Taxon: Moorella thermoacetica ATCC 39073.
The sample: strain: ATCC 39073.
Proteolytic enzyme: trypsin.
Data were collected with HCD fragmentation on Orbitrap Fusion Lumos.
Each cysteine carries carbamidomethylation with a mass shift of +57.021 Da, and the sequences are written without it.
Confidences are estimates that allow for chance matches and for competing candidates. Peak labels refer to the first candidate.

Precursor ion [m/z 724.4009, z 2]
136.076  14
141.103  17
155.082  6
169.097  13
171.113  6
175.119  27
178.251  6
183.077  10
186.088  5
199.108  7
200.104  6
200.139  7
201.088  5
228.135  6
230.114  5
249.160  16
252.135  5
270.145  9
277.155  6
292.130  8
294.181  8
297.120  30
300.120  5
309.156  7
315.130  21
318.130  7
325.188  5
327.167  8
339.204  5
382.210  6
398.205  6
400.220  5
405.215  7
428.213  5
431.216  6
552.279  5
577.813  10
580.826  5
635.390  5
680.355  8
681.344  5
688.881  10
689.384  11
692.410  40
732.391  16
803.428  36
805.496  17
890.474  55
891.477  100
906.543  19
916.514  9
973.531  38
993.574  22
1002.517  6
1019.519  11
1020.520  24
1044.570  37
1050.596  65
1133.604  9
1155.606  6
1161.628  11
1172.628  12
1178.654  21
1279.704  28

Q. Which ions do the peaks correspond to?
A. 175.119 is y1 +R | 635.390 is y5 | 692.410 is y6 +G | 805.496 is y7 +I | 906.543 is y8 +T | 993.574 is y9 +S | 1050.596 is y10 +G | 1178.654 is y11 +Q | 1279.704 is y12 +T | 688.881 is y13++ +P | 169.097 is b2 +AP | 270.145 is b3 +T | 398.205 is b4 +Q | 1161.628 is y11-NH3 | 580.826 is y11-H2O++ | 252.135 is b3-H2O | 141.103 is a2 | 309.156 is internal PTQ-H2O | 327.167 is internal PTQ | 689.384 is y13++ 13C

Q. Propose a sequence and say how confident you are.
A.
#1 APTQGSTIGTFIVR [almost certain, 99%]
Looks chimeric with: LYQAGIASVEIER, charge 2, m/z 724.89; its peaks: 277.155 is b2 | 405.215 is b3 | 732.391 is y6 | 803.428 is y7 | 916.514 is y8 | 973.531 is y9 | 1044.570 is y10 | 1172.628 is y11